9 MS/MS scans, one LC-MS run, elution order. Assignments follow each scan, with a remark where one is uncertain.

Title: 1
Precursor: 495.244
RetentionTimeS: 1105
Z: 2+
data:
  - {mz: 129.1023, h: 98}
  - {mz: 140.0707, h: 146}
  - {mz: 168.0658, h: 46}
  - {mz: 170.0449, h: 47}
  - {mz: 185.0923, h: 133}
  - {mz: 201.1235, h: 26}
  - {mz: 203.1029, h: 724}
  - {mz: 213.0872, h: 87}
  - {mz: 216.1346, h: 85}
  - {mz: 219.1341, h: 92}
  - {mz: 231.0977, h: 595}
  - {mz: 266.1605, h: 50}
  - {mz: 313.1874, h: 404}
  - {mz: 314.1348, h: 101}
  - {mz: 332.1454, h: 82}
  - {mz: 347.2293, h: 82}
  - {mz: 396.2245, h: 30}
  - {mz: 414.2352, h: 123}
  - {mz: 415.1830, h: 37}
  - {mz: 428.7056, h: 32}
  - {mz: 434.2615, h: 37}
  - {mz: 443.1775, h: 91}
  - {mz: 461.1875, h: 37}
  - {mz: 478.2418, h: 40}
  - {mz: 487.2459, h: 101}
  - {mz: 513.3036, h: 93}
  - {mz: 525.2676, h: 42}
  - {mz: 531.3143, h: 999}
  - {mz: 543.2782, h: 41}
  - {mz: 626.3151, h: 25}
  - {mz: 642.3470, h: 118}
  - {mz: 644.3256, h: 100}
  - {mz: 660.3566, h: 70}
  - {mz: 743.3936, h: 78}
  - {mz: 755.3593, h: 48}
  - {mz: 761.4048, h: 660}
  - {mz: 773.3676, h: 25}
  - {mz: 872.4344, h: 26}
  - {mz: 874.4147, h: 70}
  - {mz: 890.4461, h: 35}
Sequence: no confident match

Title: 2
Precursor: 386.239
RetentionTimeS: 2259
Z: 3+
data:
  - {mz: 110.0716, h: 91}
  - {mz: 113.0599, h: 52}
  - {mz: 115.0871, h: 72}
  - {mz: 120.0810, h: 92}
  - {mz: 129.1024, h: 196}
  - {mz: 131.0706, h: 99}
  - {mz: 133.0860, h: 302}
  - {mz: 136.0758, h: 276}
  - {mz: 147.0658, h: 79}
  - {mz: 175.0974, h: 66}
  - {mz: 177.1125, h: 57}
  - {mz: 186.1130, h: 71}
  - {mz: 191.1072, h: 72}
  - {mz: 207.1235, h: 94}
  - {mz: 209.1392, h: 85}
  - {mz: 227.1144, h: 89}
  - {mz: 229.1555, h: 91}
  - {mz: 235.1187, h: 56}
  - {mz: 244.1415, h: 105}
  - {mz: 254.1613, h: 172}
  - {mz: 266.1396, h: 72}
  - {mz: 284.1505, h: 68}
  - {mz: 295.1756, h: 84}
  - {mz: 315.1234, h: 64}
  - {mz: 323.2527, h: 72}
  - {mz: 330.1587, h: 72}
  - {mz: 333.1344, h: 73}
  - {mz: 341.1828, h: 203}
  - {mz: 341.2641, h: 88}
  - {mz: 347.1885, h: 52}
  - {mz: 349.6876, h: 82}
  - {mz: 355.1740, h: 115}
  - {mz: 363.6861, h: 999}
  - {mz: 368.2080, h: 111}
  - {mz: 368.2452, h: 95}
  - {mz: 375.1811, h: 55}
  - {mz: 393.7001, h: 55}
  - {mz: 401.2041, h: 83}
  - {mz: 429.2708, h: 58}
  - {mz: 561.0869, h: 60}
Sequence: no reliable match

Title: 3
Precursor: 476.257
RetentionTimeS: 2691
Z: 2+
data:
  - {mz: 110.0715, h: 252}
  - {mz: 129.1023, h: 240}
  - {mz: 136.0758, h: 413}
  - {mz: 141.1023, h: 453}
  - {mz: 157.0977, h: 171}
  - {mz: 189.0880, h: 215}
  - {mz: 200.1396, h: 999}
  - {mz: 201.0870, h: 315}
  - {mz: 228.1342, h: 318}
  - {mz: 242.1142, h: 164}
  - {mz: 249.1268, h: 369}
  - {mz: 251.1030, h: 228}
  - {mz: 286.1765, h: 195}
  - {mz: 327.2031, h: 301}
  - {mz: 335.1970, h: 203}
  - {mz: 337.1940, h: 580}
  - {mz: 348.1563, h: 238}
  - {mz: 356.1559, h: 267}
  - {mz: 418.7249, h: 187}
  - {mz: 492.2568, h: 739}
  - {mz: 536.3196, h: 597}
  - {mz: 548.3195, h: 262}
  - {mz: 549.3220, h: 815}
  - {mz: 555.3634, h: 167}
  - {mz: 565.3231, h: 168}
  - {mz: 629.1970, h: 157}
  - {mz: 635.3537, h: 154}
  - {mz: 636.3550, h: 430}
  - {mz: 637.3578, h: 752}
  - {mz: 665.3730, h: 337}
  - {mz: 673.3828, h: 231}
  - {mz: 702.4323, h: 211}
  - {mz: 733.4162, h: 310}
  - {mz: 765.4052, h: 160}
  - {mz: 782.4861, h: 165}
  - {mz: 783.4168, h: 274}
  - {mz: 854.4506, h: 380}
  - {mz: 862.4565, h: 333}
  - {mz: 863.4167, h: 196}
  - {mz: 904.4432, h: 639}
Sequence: PAKWIHEA
Match confidence: 0.90
Close rivals: nothing close
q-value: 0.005
Fragment ions: {"a(2)": 141.1023, "y(7)": 854.4506, "b(7)": 862.4565, "y(2)-H2O": 201.0870, "b(6)": 733.4162, "y(6)": 783.4168, "y(3)": 356.1559, "immonium H": 110.0715, "y(7)-H2O++": 418.7249, "internal KWIH": 565.3231, "y(6)-H2O": 765.4052}

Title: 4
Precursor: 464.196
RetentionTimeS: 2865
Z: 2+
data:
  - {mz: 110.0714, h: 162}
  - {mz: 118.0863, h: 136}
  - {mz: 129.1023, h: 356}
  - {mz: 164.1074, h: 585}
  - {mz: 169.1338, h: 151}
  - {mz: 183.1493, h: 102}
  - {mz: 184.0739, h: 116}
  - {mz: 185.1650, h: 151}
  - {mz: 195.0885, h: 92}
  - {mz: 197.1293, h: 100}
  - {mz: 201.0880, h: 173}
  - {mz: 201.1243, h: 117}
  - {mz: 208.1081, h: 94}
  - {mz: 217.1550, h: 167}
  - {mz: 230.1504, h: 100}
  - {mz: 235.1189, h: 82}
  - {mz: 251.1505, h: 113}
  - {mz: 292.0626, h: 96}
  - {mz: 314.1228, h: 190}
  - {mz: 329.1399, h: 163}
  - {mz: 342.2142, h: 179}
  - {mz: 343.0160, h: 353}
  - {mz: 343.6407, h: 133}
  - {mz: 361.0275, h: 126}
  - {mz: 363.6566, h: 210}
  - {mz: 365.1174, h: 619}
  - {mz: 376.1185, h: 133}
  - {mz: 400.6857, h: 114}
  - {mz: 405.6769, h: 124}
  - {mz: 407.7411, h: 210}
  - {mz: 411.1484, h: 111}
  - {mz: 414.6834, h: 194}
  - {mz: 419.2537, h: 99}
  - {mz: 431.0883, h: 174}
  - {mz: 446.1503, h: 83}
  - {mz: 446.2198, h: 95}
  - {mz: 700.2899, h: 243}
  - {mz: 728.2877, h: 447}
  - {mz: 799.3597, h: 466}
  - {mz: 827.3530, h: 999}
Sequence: no reliable match

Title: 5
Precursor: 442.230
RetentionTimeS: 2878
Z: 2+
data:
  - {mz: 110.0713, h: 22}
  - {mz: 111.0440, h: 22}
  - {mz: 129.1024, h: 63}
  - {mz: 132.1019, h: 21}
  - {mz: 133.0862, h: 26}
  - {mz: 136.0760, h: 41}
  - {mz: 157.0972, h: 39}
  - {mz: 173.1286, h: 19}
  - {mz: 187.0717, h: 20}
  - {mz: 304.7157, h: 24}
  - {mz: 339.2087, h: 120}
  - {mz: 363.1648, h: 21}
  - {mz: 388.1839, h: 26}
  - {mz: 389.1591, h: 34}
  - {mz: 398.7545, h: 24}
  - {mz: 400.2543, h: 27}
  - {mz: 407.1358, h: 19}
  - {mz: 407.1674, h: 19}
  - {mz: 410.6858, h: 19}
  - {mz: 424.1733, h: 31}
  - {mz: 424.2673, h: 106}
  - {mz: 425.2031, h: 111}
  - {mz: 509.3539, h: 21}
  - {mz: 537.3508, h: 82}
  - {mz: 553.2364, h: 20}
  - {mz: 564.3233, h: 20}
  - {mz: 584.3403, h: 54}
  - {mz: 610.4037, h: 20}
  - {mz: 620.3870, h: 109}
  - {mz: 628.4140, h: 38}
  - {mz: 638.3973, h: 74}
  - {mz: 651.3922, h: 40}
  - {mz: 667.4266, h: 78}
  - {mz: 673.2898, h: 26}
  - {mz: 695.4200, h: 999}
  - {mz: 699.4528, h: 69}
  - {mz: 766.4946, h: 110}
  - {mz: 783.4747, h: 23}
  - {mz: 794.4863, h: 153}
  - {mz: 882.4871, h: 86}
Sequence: unknown

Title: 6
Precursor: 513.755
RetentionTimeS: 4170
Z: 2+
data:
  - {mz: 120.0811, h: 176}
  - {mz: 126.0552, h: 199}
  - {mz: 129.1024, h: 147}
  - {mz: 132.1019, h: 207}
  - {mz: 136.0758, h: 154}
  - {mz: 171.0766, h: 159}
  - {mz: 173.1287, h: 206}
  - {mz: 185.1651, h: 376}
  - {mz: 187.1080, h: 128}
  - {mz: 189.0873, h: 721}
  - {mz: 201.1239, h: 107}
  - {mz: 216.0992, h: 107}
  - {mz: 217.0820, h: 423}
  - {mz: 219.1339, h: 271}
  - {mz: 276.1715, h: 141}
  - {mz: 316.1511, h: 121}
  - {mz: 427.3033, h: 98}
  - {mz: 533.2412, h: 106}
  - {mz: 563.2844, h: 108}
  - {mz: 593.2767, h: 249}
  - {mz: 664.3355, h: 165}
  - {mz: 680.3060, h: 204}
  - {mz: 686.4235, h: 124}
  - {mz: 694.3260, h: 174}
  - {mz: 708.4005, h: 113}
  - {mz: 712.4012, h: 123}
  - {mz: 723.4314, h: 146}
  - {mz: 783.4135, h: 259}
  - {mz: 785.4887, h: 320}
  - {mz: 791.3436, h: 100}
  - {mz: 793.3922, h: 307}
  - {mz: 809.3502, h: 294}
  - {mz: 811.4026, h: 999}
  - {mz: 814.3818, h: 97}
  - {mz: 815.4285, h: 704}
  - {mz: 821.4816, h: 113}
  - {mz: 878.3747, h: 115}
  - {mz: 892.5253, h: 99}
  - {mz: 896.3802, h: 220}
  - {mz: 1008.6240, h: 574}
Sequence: no confident match
Seems to contain ions of: SEFKAMDSI [z=2] - y(1) 132.1019, b(2) 217.0820, y(2) 219.1339, b(5) 563.2844, y(6) 664.3355, b(6) 694.3260, b(7) 809.3502, y(7) 811.4026, b(8) 896.3802

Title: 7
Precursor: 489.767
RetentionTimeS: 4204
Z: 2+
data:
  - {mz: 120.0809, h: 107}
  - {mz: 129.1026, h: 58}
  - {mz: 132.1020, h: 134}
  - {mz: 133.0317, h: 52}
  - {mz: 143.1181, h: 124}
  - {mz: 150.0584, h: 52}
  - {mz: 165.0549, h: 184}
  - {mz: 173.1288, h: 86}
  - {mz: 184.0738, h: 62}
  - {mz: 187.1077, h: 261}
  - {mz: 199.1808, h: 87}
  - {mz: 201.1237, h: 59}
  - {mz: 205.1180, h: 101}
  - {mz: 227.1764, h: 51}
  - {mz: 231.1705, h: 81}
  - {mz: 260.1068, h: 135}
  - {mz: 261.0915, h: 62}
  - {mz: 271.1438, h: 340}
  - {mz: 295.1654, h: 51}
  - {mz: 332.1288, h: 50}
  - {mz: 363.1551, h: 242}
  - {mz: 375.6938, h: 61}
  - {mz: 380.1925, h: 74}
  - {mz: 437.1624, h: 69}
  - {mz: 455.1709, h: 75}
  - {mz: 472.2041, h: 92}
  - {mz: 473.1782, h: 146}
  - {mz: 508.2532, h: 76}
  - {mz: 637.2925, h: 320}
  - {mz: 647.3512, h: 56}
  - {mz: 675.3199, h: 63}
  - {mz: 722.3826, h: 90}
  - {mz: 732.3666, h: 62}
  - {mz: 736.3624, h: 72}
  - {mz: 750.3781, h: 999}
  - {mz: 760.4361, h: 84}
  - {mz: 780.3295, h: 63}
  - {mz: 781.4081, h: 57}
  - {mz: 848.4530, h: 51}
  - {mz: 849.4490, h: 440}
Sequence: no reliable match

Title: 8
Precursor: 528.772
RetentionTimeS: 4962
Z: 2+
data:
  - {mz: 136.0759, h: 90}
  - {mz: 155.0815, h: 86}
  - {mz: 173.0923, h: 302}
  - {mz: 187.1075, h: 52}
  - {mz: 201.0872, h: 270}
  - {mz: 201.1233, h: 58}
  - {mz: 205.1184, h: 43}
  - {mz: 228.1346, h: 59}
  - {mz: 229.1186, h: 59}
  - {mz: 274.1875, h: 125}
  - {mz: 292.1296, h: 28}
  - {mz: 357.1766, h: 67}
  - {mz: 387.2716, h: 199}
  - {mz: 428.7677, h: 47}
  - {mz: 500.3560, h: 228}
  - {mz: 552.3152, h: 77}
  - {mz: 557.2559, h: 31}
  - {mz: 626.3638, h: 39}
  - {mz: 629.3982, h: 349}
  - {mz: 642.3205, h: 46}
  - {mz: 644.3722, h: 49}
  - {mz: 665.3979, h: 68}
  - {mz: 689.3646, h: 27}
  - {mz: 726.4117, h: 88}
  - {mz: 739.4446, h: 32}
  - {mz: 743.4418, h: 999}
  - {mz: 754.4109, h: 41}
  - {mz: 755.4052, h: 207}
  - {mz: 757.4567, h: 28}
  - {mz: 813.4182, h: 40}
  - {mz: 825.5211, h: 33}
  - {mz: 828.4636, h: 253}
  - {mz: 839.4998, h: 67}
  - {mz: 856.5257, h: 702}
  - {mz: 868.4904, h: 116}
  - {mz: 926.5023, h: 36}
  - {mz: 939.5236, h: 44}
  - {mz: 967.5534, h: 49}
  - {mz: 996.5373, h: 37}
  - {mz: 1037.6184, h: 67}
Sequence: no peptide assigned
Seems to contain ions of: AEINEIIRV [z=2] - b(2) 201.0872, y(2) 274.1875, y(3) 387.2716, y(4) 500.3560, b(5) 557.2559, y(5) 629.3982, y(6) 743.4418, y(7) 856.5257, b(8) 939.5236

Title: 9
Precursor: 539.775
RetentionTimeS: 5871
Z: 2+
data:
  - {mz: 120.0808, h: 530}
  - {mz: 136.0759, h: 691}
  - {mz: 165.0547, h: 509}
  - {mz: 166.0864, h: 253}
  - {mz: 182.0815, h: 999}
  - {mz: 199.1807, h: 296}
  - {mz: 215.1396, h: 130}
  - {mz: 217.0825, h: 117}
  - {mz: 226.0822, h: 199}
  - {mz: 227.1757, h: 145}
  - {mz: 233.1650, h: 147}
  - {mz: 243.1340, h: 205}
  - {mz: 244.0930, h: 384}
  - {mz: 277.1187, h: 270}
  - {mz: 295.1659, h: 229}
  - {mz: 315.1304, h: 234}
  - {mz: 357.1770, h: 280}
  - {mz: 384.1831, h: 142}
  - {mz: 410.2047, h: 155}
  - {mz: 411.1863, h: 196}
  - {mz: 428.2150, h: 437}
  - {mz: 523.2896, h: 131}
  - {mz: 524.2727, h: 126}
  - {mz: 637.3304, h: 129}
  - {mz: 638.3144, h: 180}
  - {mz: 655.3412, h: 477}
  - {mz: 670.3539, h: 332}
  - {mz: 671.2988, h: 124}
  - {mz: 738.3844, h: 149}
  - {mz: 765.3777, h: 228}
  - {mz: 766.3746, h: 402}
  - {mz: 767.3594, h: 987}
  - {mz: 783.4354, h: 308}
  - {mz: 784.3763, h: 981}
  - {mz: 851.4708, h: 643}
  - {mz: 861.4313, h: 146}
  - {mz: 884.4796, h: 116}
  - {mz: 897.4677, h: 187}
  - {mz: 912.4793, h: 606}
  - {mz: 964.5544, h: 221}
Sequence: QADLINELY
Match confidence: 0.95
Close rivals: nothing close
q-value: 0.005
Fragment ions: {"y(1)": 182.0815, "b(7)-NH3": 767.3594, "immonium Y": 136.0759, "b(6)": 655.3412, "b(4)": 428.2150, "b(7)-H2O": 766.3746, "internal NE": 244.0930, "internal LI-CO": 199.1807, "internal INE": 357.1770, "b(3)": 315.1304, "y(2)": 295.1659, "internal EL": 243.1340, "internal NE-H2O": 226.0822, "b(4)-NH3": 411.1863, "b(8)": 897.4677, "b(6)-NH3": 638.3144, "b(4)-H2O": 410.2047, "y(7)-H2O": 861.4313, "internal LI": 227.1757, "b(5)-H2O": 523.2896, "internal EL-CO": 215.1396, "b(6)-H2O": 637.3304, "b(5)-NH3": 524.2727}

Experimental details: Material from Homo sapiens was analysed. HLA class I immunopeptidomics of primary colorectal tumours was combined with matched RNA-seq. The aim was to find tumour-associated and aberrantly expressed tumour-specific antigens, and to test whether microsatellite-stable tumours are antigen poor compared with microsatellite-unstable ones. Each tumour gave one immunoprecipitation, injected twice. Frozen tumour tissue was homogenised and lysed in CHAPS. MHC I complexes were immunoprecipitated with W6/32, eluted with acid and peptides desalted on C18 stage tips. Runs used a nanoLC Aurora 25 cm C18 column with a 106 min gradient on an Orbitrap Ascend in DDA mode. Sample conditions: material: primary tumor tissue (large intestine); clinical group: mucinous adenocarcinoma; extract: HLA class I peptides (W6/32 immunoprecipitation). The experiment did not involve protease digestion of the sample. Run on Orbitrap Ascend.